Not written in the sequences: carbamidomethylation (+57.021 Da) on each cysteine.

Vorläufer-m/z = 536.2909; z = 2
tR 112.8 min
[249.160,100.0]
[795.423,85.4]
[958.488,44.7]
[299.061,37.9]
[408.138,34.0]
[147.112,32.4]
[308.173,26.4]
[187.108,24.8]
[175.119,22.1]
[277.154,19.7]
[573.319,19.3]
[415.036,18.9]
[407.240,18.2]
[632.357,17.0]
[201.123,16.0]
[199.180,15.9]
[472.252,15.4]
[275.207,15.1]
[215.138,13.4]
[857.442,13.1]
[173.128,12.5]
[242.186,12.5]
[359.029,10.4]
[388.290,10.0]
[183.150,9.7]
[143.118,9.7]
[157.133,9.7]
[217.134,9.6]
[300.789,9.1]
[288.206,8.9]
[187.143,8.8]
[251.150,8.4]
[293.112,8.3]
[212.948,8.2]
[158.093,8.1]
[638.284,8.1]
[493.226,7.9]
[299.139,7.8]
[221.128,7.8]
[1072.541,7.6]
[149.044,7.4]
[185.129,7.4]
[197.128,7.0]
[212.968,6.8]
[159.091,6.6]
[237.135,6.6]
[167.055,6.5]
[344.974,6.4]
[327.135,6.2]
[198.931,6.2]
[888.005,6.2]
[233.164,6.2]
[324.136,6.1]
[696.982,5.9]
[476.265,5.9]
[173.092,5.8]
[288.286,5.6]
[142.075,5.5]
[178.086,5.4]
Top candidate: LYYEDLKK (0.99)
Modified residues: none | Monoisotopic mass: 1070.5648 Da | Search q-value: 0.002 | Protein match: Sulfotransferase 1B1 (Sult1b1, P52847) | Location: 192-199 | Species: Rattus norvegicus | Precursor neutral mass: 1070.567 Da | Termini: one end was not made by the enzyme
Annotated peaks: {"y_1": 147.11, "a_2": 249.16, "y_2": 275.21, "b_2": 277.15, "y_5-NH3++": 308.17, "y_3": 388.29, "int YED": 408.14, "y_5": 632.36, "y_6": 795.42, "y_7": 958.49}

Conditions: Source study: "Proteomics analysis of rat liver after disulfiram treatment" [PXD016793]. Sample origin: Rattus norvegicus. Conditions of this sample: strain: Sprague-Dawley; material: liver; treatment: none (standard diet alone); dose: 0 mg/kg body weight; medium: standard diet; time: 12 weeks. Digest: trypsin. MS instrument: Q Exactive | fragmentation: HCD.